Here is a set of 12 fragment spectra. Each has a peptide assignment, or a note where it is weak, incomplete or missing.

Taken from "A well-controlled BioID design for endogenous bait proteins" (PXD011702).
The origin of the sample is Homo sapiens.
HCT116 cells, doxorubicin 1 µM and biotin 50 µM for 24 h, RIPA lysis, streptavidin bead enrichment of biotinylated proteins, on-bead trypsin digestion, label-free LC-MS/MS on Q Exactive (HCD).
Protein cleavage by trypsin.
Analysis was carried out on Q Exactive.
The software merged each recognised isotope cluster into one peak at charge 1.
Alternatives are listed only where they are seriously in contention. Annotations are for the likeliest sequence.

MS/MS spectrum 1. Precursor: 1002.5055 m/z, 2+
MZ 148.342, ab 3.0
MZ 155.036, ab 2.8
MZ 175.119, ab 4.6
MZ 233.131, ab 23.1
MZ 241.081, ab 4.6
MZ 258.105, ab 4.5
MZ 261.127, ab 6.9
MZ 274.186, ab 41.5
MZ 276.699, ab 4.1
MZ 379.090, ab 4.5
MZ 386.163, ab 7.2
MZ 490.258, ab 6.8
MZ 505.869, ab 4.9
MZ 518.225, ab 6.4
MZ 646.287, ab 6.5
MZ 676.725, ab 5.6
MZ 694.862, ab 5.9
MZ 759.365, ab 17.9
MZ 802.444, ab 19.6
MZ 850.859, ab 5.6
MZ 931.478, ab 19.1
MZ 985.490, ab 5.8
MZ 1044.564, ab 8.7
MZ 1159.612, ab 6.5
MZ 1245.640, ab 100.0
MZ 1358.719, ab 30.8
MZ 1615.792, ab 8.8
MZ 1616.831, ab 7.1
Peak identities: 175.119 is y_1, 274.186 is y_2, 490.258 is y_4, 802.444 is y_7, 931.478 is y_8, 1044.564 is y_9, 1245.640 is y_11, 1358.719 is y_12, 261.127 is b_2, 518.225 is b_4, 646.287 is b_5, 759.365 is b_6, 1615.792 is b_14, 233.131 is a_2, 258.105 is internal-QE, 386.163 is internal-QEQ
Top candidate: M(+15.99)IQEQISNLEAQITDVR (prob. 0.99)
Monoisotopic mass: 2002.9994 Da; Protein: Keratin, type I cytoskeletal 9 (KRT9, P35527); Protein positions: 411-427; Termini: one end was not made by the enzyme

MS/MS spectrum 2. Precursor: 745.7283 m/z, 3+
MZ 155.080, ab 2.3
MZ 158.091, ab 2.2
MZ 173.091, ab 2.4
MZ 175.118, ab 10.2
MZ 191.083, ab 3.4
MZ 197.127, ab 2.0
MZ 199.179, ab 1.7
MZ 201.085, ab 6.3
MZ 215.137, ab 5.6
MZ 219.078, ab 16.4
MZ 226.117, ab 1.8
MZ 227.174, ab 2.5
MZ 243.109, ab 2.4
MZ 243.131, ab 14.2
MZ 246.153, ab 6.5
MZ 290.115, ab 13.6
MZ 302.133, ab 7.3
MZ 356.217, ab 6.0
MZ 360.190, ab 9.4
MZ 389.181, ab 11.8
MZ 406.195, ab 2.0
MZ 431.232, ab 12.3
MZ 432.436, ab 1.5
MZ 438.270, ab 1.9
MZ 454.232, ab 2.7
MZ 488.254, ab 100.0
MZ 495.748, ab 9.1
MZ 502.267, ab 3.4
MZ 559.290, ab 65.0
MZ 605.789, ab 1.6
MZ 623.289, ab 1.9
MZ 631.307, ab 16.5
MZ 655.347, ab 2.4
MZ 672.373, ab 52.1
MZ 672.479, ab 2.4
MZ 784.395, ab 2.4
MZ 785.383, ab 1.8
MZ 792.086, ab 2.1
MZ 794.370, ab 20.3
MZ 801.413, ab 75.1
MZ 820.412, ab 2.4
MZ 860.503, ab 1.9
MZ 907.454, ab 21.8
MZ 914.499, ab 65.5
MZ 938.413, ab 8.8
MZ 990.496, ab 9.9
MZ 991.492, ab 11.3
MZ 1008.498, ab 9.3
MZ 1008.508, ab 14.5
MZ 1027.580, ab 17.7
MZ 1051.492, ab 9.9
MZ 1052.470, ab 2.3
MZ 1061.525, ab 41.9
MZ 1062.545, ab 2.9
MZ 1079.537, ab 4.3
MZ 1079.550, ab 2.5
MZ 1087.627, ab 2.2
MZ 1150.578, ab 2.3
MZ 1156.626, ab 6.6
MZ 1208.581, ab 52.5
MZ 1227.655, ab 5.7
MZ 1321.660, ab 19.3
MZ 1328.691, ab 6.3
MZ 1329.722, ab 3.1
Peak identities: 175.118 is y_1, 246.153 is y_2, 431.232 is y_4, 488.254 is y_5, 559.290 is y_6, 672.373 is y_7, 801.413 is y_8, 914.499 is y_9, 1027.580 is y_10, 1156.626 is y_11, 1227.655 is y_12, 1328.691 is y_13, 219.078 is b_2, 290.115 is b_3, 389.181 is b_4, 502.267 is b_5, 631.307 is b_6, 794.370 is b_7, 907.454 is b_8, 1008.508 is b_9, 1079.550 is b_10, 1208.581 is b_11, 1321.660 is b_12, 158.091 is y_1-NH3, 655.347 is y_7-NH3, 784.395 is y_8-NH3, 155.080 is b_2-CH4SO, 226.117 is b_3-CH4SO, 438.270 is b_5-CH4SO, 990.496 is b_9-H2O, 1061.525 is b_10-H2O, 191.083 is a_2, 173.091 is internal-TA, 197.127 is internal-LT-H2O, 199.179 is internal-IL-CO, 201.085 is internal-AE, 215.137 is internal-LT, 227.174 is internal-IL, 243.109 is internal-AGN, 243.131 is internal-LE, 302.133 is internal-TAE, 356.217 is internal-EIL, 406.195 is internal-LEY, 991.492 is b_9-H2O 13C
Top candidate: M(+15.99)AAVLEYLTAEILELAGNAAR (prob. 0.99)
Monoisotopic mass: 2234.1617 Da; Termini: one end was not made by the enzyme

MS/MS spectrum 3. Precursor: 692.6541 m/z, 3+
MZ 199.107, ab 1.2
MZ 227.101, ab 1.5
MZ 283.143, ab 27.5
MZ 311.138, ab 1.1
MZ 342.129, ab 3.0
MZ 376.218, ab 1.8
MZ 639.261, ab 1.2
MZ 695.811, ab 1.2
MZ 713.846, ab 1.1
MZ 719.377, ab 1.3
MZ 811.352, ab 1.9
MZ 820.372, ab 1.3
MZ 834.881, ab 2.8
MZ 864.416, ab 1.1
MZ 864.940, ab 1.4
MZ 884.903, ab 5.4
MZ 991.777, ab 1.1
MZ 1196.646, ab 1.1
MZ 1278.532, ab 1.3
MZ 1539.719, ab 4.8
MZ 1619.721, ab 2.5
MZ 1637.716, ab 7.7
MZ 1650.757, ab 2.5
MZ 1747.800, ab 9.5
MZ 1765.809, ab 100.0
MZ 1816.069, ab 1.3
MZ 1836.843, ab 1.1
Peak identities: 376.218 is y_3, 1539.719 is y_13, 834.881 is y_14++, 1765.809 is y_15, 311.138 is b_2, 1650.757 is y_14-H2O, 1747.800 is y_15-H2O, 283.143 is a_2, 199.107 is internal-PE-CO, 227.101 is internal-PE
Top candidate: FYPEDVAEELIQDITQK and a calcium ion in place of two protons (+37.947 Da), position not fixed by the fragments (prob. 0.40)

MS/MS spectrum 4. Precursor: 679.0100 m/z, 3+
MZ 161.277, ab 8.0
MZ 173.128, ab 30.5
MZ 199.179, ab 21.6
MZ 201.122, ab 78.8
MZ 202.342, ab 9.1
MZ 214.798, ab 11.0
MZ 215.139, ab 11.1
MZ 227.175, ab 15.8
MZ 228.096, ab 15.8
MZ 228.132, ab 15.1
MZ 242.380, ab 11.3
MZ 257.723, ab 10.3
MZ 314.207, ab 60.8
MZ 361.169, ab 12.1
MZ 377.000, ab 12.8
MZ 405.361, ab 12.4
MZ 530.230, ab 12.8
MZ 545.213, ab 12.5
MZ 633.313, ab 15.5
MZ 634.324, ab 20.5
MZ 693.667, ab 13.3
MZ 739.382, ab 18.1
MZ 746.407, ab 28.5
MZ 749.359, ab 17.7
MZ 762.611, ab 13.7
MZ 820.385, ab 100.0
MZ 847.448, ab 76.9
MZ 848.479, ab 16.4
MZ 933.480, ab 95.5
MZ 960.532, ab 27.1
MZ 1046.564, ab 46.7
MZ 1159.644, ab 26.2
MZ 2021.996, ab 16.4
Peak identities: 634.324 is y_6, 749.359 is y_7, 820.385 is y_8, 933.480 is y_9, 1046.564 is y_10, 228.132 is b_2
Top candidate: NLYEQGINGILADEMGLGK (prob. 0.90)
Monoisotopic mass: 2034.0092 Da; Protein: Chromatin-remodeling ATPase INO80 (INO80, Q9ULG1); Protein positions: 531-549; Termini: one end was not made by the enzyme

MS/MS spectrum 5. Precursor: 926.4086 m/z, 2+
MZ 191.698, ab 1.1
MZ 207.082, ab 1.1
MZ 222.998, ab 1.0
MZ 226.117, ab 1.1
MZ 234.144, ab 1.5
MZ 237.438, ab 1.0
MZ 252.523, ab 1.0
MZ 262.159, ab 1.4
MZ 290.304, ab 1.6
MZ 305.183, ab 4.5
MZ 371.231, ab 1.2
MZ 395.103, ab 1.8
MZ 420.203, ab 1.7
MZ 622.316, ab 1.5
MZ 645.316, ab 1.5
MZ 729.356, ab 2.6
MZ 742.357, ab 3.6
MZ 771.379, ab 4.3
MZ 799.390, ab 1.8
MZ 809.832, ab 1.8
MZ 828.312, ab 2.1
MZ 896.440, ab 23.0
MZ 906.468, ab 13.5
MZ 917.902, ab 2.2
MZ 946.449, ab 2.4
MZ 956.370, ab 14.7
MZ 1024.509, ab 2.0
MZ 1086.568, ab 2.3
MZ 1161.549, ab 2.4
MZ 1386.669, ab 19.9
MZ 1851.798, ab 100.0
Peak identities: 234.144 is y_2, 305.183 is y_3, 420.203 is y_4, 645.316 is y_7, 742.357 is y_8, 799.390 is y_9, 896.440 is y_10, 1024.509 is y_12, 1161.549 is y_13, 1386.669 is y_15, 729.356 is y_16++, 395.103 is b_3, 828.312 is b_7, 956.370 is b_9, 809.832 is b_17++, 917.902 is parent-NH3++, 1851.798 is parent, 226.117 is internal-GAP
Top candidate: ATC(+119.00)APQHGAPGPGPADASK (prob. 0.85)
Monoisotopic mass: 1850.8040 Da; Protein: Filamin-A (FLNA, P21333); Protein positions: 2541-2559

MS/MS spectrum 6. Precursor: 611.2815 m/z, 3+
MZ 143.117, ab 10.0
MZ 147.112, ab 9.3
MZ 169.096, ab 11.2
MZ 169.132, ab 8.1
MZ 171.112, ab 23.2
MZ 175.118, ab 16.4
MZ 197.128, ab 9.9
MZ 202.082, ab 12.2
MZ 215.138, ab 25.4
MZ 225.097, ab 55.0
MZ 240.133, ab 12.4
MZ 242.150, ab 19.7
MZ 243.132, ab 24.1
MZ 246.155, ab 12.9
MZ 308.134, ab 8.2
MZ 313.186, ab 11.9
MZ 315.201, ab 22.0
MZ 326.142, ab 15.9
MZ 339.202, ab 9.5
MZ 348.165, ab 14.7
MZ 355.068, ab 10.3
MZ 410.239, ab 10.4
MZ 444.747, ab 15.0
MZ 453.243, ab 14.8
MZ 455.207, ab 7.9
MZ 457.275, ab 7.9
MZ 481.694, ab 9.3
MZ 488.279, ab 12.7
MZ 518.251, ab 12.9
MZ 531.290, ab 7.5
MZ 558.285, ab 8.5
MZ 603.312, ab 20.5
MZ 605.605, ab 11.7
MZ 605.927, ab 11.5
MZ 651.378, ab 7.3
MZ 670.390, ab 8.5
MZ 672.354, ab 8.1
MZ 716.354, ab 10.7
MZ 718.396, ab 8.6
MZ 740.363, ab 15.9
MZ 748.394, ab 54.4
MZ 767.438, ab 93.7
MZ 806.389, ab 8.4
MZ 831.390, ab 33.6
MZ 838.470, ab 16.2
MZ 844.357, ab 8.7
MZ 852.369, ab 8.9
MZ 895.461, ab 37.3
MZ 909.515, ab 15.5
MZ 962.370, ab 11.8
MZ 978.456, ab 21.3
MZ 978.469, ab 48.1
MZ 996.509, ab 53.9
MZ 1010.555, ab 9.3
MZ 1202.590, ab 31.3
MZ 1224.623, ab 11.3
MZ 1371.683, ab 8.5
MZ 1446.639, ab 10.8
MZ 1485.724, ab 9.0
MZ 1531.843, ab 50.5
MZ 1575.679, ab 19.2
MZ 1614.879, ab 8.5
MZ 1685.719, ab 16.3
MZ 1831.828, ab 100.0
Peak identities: 175.118 is y_1, 246.155 is y_2, 488.279 is y_4, 603.312 is y_5, 740.363 is y_6, 962.370 is y_7, 481.694 is y_7++, 1446.639 is y_11, 1575.679 is y_12, 852.369 is y_13++, 1685.719 is y_13-H2O, 240.133 is b_2-NH3, 605.605 is parent-NH3+++, 1831.828 is parent
Top candidate: KQELEEIC(+119.00)HDLEAR (prob. 0.40)

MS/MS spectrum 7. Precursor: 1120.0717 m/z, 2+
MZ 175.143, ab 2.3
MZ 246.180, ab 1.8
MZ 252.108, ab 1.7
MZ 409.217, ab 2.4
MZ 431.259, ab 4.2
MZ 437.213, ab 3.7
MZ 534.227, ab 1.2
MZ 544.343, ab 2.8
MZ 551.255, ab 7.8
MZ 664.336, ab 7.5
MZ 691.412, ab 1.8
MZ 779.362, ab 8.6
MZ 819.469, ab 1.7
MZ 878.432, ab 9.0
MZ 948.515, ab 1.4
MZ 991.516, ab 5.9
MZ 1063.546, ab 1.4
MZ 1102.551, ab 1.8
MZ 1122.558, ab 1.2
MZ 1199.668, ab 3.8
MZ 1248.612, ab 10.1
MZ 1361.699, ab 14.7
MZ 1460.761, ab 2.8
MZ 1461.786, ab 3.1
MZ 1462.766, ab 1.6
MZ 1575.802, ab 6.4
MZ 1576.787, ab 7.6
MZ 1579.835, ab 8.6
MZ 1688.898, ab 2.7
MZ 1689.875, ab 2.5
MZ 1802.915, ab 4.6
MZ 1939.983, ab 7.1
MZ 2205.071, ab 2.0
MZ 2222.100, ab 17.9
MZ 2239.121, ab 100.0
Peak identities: 1575.802 is y_14, 1688.898 is y_15, 1802.915 is y_16, 1939.983 is y_17, 1063.546 is y_19++, 437.213 is b_4, 551.255 is b_5, 664.336 is b_6, 1576.787 is b_14, 534.227 is b_5-NH3, 409.217 is a_4, 2239.121 is parent
Top candidate: LGEHNIE(+14.02)VLEGNEQFINAAK (prob. 0.15) or LGEHNIEVLEGNE(+14.02)QFINAAK (prob. 0.10) or LGEHNIEVLE(+14.02)GNEQFINAAK (prob. 0.10)

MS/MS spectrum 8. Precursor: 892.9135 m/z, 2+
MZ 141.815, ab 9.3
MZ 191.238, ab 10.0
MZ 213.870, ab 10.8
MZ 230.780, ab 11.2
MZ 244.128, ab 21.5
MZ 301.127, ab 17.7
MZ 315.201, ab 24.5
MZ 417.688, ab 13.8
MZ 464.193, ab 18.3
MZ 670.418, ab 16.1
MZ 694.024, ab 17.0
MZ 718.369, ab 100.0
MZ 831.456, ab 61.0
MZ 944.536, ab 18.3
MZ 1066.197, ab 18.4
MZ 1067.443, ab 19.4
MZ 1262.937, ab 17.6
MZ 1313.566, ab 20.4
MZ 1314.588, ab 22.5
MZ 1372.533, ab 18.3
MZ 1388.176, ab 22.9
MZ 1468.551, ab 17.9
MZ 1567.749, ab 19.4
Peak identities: 1067.443 is y_10, 718.369 is b_6, 831.456 is b_7
Top candidate: SEIQFLISDNQGFSCP (prob. 0.45)

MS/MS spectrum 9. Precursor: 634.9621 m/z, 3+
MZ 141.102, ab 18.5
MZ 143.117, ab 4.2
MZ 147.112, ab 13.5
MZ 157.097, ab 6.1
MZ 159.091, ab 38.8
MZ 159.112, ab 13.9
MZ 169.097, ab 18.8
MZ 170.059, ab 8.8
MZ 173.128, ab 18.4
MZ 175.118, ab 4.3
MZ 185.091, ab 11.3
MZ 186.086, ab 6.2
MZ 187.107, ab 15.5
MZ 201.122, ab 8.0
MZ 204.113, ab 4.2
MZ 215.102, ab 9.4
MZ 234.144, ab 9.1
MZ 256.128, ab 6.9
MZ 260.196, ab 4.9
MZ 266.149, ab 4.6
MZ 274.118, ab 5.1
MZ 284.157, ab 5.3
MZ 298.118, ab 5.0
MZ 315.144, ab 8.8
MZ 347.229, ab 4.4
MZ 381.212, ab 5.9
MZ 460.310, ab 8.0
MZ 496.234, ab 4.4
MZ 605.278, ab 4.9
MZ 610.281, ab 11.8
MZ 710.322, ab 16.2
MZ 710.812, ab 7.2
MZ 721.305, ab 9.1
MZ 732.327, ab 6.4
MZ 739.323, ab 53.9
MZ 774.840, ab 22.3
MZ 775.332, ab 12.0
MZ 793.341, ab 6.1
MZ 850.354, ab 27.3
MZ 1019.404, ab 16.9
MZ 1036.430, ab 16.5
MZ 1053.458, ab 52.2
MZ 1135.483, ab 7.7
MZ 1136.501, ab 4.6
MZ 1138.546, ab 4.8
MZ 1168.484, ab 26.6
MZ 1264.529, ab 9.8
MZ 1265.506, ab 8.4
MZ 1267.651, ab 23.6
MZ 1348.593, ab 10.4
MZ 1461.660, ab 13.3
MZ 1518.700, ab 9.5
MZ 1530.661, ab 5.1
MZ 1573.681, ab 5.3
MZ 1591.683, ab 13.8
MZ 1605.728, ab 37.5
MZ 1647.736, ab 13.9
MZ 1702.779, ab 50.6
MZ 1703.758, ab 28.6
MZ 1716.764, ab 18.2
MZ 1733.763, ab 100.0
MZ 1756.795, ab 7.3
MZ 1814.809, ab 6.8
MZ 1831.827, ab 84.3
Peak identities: 147.112 is y_1, 260.196 is y_2, 347.229 is y_3, 460.310 is y_4, 1264.529 is y_9, 739.323 is y_11++, 774.840 is y_12++, 1647.736 is y_13, 1831.827 is y_15, 169.097 is b_2, 256.128 is b_3, 1530.661 is y_12-H2O, 1716.764 is y_14-H2O, 1814.809 is y_15-NH3, 141.102 is a_2, 266.149 is internal-PSV-H2O, 284.157 is internal-PSV
Top candidate: APSVANVGSHC(+305.07)DLSLK (prob. 0.85)
Monoisotopic mass: 1901.8611 Da; Protein: Filamin-A (FLNA, P21333); Protein positions: 2150-2165

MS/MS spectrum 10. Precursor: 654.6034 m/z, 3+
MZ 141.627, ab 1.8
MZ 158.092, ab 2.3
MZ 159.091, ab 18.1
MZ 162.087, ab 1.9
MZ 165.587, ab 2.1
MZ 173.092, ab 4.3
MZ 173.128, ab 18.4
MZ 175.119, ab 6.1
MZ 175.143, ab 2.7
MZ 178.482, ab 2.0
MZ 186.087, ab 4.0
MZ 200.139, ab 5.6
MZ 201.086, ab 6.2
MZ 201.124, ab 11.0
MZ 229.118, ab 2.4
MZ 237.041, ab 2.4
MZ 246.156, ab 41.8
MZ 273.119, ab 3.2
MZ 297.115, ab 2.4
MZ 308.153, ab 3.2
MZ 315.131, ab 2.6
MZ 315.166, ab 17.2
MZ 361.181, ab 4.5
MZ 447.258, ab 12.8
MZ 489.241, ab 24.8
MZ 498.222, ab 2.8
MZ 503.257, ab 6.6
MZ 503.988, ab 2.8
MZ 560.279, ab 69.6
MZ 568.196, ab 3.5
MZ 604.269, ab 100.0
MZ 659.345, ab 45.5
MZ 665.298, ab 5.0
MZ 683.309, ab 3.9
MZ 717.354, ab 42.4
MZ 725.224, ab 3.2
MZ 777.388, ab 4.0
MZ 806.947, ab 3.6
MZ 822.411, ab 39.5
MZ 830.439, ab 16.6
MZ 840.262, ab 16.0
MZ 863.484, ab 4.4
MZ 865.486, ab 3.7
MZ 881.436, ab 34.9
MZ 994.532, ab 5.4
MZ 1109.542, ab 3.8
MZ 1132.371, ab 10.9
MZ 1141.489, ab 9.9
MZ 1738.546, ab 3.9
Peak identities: 175.119 is y_1, 246.156 is y_2, 361.181 is y_3, 489.241 is y_4, 604.269 is y_5, 717.354 is y_6, 830.439 is y_7, 201.086 is b_2, 725.224 is b_7, 840.262 is b_8, 1132.371 is b_10, 158.092 is y_1-NH3, 173.092 is a_2, 201.124 is internal-ID-CO, 229.118 is internal-ID, 315.131 is internal-QDA
Top candidate: AEDGSVIDYELIDQDAR, carrying an iron(III) ion in place of three protons (+52.911 Da) at an undetermined site (prob. 0.90)
Protein: Annexin A2 (ANXA2, P07355); Protein positions: 180-196

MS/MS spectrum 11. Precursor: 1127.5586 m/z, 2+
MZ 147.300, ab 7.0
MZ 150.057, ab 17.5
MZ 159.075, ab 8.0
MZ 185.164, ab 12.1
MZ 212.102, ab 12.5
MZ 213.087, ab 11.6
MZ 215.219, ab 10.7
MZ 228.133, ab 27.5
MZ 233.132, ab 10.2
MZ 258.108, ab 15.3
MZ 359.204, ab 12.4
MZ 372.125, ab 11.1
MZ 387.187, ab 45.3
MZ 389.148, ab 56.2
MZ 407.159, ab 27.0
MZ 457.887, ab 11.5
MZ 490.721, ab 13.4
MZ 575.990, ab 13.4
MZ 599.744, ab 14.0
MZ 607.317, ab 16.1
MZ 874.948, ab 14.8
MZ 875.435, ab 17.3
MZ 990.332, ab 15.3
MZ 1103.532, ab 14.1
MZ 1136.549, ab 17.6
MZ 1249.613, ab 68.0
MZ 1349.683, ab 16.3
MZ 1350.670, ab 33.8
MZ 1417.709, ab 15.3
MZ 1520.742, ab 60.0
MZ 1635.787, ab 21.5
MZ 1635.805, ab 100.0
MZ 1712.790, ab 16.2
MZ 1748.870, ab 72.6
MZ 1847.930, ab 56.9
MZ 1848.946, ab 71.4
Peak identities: 150.057 is y_1, 407.159 is y_3, 607.317 is b_5, 1136.549 is b_10, 1249.613 is b_11, 1350.670 is b_12, 1635.805 is b_15, 1748.870 is b_16, 874.948 is b_16++, 1847.930 is b_17, 389.148 is y_3-H2O, 159.075 is internal-TG, 228.133 is internal-QV, 258.108 is internal-QE, 387.187 is internal-TGLD, 1848.946 is b_17 13C
Top candidate: LQVEHPVTECITGLDLVQEM (prob. 0.90)
Monoisotopic mass: 2253.1021 Da; Protein: Propionyl-CoA carboxylase alpha chain, mitochondrial (PCCA, P05165); Protein positions: 354-373; Termini: one end was not made by the enzyme

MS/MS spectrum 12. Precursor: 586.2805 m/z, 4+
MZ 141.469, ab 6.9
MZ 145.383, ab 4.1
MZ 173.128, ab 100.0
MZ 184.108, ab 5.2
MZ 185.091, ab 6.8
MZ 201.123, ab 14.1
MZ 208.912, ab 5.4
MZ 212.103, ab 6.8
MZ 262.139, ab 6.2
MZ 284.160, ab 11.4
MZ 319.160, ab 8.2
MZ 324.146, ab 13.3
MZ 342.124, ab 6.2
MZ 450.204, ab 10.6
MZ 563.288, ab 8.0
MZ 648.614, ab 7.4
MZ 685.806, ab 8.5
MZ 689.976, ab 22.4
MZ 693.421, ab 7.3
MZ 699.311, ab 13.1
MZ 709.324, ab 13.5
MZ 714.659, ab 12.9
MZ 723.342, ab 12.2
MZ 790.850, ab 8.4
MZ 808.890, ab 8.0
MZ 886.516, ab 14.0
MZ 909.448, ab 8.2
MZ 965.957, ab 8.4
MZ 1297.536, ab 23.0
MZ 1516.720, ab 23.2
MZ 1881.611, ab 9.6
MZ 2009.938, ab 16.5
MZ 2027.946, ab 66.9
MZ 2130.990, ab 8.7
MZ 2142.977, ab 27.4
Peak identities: -
Top candidate: no peptide assigned